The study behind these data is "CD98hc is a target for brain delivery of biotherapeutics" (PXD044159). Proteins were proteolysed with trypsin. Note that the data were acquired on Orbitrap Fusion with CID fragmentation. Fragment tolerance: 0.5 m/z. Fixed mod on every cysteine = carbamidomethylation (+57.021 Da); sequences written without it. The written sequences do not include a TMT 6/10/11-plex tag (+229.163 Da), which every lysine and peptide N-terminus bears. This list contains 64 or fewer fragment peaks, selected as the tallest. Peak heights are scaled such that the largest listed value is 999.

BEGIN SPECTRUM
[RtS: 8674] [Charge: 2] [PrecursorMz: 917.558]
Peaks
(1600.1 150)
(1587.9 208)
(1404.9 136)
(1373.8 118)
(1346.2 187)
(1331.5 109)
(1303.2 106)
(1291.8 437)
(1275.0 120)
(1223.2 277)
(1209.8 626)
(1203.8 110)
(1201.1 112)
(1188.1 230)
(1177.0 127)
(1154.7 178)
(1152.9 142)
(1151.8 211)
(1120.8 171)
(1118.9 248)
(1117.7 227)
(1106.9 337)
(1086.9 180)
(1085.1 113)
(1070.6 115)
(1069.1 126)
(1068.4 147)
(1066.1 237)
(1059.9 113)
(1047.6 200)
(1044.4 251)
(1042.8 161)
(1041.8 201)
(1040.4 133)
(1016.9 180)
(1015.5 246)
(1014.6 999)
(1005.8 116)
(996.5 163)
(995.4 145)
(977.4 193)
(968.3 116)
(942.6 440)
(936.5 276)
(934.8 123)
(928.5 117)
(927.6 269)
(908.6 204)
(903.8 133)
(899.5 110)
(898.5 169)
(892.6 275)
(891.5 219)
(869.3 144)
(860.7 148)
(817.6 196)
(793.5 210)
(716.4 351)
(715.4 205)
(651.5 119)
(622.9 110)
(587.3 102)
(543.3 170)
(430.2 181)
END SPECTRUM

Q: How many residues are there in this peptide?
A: Length: 14 residues.

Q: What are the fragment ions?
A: 430.2 = b2+, 543.3 = b3+, 716.4 = y6+, 793.5 = b5+, 892.6 = b6+, 908.6 = precursor-H2O++, 942.6 = y8+, 1005.8 = b7+, 1041.8 = y9+, 1042.8 = y9+ isotope, 1118.9 = b8+, 1154.7 = y10+, 1291.8 = y11+, 1404.9 = y12+

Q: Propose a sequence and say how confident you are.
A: {"SLLHLVLLGNQIER": "99%"}

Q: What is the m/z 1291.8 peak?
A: m/z: 1291.8 | Ion: y11+ | Description: the last 11 residues (HLVLLGNQIER), charge 1+

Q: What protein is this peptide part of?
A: Extracellular matrix protein 2 (ECM2, O94769), residues 557 to 570.

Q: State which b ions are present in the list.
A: b2, b3, b5, b6, b7 and b8.